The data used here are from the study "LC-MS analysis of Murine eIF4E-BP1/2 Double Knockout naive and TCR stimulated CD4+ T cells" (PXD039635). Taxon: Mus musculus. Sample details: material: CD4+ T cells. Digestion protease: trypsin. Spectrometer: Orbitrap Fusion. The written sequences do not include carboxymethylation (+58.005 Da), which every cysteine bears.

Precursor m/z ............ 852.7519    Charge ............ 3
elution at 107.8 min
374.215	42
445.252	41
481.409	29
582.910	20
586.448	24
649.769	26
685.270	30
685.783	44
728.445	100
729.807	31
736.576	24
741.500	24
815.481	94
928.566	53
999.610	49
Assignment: YCTFNDDIQGTAAVALSGLLAAQR
Chance of being right: 90%
PTMs: only the fixed ones; Molecular formula: C110H174N30O38S; Theoretical neutral mass: 2555.2326 Da; Precursor error: +0.5 ppm; Share of listed intensity explained: 60%; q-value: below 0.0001; From protein: NAD-dependent malic enzyme, mitochondrial (Me2, Q99KE1); Location: 273-296; Observed mass: 2555.234 Da; Stretches of unproven order: Y1-V14, G18-L20, A22-R24
Interpreted peaks:
374.215	42 (y3)
445.252	41 (y4)
481.409	29 (none)
582.910	20 (none)
586.448	24 (none)
649.769	26 (none)
685.270	30 (none)
685.783	44 (none)
728.445	100 (y7)
729.807	31 (none)
736.576	24 (none)
741.500	24 (none)
815.481	94 (y8)
928.566	53 (y9)
999.610	49 (y10)